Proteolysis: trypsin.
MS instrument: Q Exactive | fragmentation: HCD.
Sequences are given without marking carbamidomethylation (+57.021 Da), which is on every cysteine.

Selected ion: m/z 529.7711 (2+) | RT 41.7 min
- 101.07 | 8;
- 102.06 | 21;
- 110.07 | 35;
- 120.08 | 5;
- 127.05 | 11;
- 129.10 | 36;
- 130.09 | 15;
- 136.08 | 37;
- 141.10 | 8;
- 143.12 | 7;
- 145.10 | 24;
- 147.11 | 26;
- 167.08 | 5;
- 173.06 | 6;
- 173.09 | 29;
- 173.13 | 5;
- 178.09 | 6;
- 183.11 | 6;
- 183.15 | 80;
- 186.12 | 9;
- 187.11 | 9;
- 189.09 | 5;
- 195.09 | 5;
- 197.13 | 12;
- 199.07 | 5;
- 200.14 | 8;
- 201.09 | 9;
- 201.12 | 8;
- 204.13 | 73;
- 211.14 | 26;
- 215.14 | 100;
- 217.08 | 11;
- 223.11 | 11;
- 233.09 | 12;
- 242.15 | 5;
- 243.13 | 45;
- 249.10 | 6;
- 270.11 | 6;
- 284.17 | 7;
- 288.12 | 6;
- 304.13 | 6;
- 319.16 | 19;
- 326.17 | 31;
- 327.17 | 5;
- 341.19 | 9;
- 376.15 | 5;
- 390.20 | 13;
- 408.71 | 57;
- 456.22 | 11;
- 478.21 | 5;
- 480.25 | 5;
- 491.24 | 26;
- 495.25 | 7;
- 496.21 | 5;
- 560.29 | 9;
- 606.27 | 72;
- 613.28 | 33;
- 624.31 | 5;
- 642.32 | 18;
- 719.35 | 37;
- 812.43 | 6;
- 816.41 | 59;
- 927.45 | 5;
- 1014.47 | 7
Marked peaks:
y1: 147.11
y2: 204.13
y3: 319.16
y4: 390.20
y5: 491.24
y6: 606.27
y7: 719.35
y8: 816.41
y8++: 408.71
b2: 243.13
y1-H2O: 129.10
y1-NH3: 130.09
y2-H2O: 186.12
y2-NH3: 187.11
a2: 215.14
int. TA-CO: 145.10
int. DG: 173.06
int. TA: 173.09
int. PL-CO: 183.15
int. DT-CO: 189.09
int. DT-H2O: 199.07
int. PL: 211.14
int. DT: 217.08
int. DTA-H2O: 270.11
int. DTA: 288.12
int. PLD: 326.17
int. PLDTAD: 613.28
imm(E): 102.06
Sequences that fit: {"LEPLDTADGK": 0.99}
Mods: none
Monoisotopic mass: 1057.5292 Da
Precursor error: -1.4 ppm
Matched intensity: 73%
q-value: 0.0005
Neutral mass: 1057.528 Da